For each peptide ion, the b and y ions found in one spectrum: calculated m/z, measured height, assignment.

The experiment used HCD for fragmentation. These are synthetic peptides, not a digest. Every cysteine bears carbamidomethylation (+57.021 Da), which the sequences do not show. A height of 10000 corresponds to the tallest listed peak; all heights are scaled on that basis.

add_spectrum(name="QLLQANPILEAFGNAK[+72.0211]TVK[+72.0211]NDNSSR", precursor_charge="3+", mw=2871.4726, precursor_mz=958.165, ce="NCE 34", mass_to_charge=[175.119, 242.150, 262.151, 349.183, 355.234, 446.710, 463.226, 483.293, 554.330, 578.253, 646.826, 668.373, 692.296, 765.425, 878.509, 892.412, 991.480, 991.594, 1092.528, 1120.636, 1191.673, 1292.644, 1363.681, 1477.724, 1534.746, 1580.843, 1681.814, 1752.851], relInt=[3381, 3210, 840, 977, 2137, 368, 3076, 1353, 867, 1753, 202, 3474, 5864, 381, 2010, 8745, 4910, 815, 10000, 652, 486, 5024, 1891, 1334, 3262, 303, 1317, 587], ann=["y1", "b2", "y2", "y3", "b3", "y7++", "y4", "b4", "b5", "y5", "y10++", "b6", "y6", "b7", "b8", "y7", "y8", "b9", "y9", "b10", "b11", "y10", "y11", "y12", "y13", "b15", "y14", "y15"])

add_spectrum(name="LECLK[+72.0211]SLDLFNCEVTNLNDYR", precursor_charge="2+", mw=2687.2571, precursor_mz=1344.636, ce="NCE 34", mass_to_charge=[175.119, 243.134, 338.182, 453.209, 567.252, 680.336, 794.379, 895.427, 994.495, 1123.538], relInt=[1937, 1514, 10000, 1030, 2056, 1887, 2166, 4805, 2396, 1647], ann=["y1", "b2", "y2", "y3", "y4", "y5", "y6", "y7", "y8", "y9"])

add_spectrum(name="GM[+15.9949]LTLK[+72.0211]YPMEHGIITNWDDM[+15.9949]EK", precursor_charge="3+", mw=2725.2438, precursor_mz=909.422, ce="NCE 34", mass_to_charge=[147.113, 212.099, 276.155, 423.191, 538.218, 653.245, 737.835, 839.324, 953.367, 1054.415, 1261.601], relInt=[6001, 1250, 3508, 8418, 10000, 5649, 2246, 3938, 3784, 3274, 1627], ann=["y1", "y3++", "y2", "y3", "y4", "y5", "y12++", "y6", "y7", "y8", "y20++"])

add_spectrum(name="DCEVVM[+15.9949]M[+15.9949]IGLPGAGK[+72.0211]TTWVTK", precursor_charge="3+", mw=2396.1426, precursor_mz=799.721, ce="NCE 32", mass_to_charge=[147.113, 248.160, 276.065, 347.229, 533.308, 560.803, 609.330, 634.356, 694.383, 735.404, 750.925, 935.520, 947.494, 992.541, 1063.578, 1067.421, 1120.600, 1217.652, 1330.737, 1387.758], relInt=[3340, 2939, 87, 1043, 983, 306, 10000, 403, 413, 949, 191, 579, 48, 1493, 767, 129, 1353, 5757, 217, 70], ann=["y1", "y2", "b2", "y3", "y4", "y10++", "y11++", "y5", "y13++", "y6", "y14++", "y7", "y17++", "y8", "y9", "b9", "y10", "y11", "y12", "y13"])

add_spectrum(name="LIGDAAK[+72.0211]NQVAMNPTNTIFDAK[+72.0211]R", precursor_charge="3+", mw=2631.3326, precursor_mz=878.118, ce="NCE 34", mass_to_charge=[175.119, 227.175, 284.197, 375.235, 399.224, 446.272, 492.261, 541.298, 541.796, 561.299, 708.367, 741.414, 983.516, 1082.584, 1203.589], relInt=[8208, 6567, 957, 735, 623, 6206, 768, 914, 823, 3137, 10000, 1124, 1993, 1047, 2368], ann=["y1", "b2", "b3", "y2", "b4", "y3", "b9++", "b6", "b10++", "y4", "y5", "b7", "b9", "b10", "y21++"])

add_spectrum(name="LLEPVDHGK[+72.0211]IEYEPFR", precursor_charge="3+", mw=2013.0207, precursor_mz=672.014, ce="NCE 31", mass_to_charge=[175.119, 227.175, 356.177, 356.218, 420.698, 477.240, 548.283, 577.298, 674.338, 711.346, 731.852, 781.386, 798.401, 804.425, 829.912, 840.389, 861.446, 894.434, 950.976, 953.473, 1153.589, 1174.647, 1210.610], relInt=[6890, 8682, 912, 1454, 731, 1294, 1506, 799, 4258, 1890, 3750, 610, 380, 736, 10000, 2839, 1270, 2617, 994, 2563, 1316, 233, 4817], ann=["y1", "b2", "y5++", "b3", "y6++", "y7++", "y4", "y8++", "y10++", "y5", "y11++", "y12++", "b13++", "b7", "y13++", "y6", "b8", "y14++", "y15++", "y7", "y8", "b10", "y9"])

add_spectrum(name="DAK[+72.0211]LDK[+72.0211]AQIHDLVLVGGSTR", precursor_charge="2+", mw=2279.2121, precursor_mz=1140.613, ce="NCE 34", mass_to_charge=[175.119, 187.071, 276.167, 363.199, 387.187, 420.220, 477.242, 500.271, 576.310, 577.320, 615.298, 689.394, 733.410, 788.462, 815.415, 833.468, 886.452, 890.981, 901.547, 947.523, 1014.510, 1016.573, 1127.594, 1153.632, 1264.653, 1266.716, 1379.680, 1394.775, 1465.812, 1492.764, 1591.833, 1665.928, 1704.917, 1780.955, 1894.039], relInt=[1455, 293, 343, 350, 10000, 843, 5845, 1584, 2764, 1109, 928, 4048, 244, 1687, 1195, 776, 983, 164, 4541, 244, 451, 4019, 309, 7710, 361, 3369, 1006, 2612, 3545, 688, 528, 904, 344, 1624, 606], ann=["y1", "b2", "y2", "y3", "b3", "y4", "y5", "b4", "y6", "y11++", "b5", "y7", "y14++", "y8", "b6", "y15++", "b7", "y16++", "y9", "y17++", "b8", "y10", "b9", "y11", "b10", "y12", "b11", "y13", "y14", "b12", "b13", "y15", "b14", "y16", "y17"])

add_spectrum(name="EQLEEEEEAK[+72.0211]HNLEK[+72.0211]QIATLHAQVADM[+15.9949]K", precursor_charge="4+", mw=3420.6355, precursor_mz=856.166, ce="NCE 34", mass_to_charge=[147.113, 258.108, 294.148, 371.193, 409.175, 458.221, 480.212, 500.235, 514.763, 565.287, 579.281, 600.806, 657.348, 707.339, 712.369, 721.377, 741.354, 778.376, 779.074, 802.753, 821.435, 836.410, 845.767, 885.956, 888.781, 915.435, 931.796, 942.498, 974.810, 999.520, 1017.824, 1028.519, 1055.519, 1068.049, 1129.567, 1168.107, 1200.604, 1203.626, 1268.147, 1313.688, 1441.747], relInt=[1976, 10000, 9531, 1442, 1459, 3027, 2186, 314, 836, 1088, 1361, 2258, 1667, 1534, 1725, 1549, 1425, 4399, 684, 380, 1270, 902, 742, 599, 465, 5244, 1067, 447, 1501, 1265, 1837, 2113, 914, 2507, 3232, 532, 3252, 685, 408, 2246, 623], ann=["y1", "b2", "y2", "b3", "y3", "y8++", "y4", "b4", "y9++", "y10++", "y5", "y11++", "y12++", "y6", "y18+++", "y13++", "b17+++", "y7", "y19+++", "y20+++", "y14++", "b20+++", "y21+++", "y15++", "y22+++", "y8", "y23+++", "y16++", "y24+++", "y17++", "y25+++", "y9", "y26+++", "y18++", "y10", "y19++", "y11", "y20++", "y21++", "y12", "y13"])

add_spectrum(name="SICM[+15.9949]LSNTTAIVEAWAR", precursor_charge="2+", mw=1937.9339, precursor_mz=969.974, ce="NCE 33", mass_to_charge=[175.119, 201.123, 246.156, 432.235, 503.272, 632.315], relInt=[3784, 357, 5273, 7568, 10000, 7202], ann=["y1", "b2", "y2", "y3", "y4", "y5"])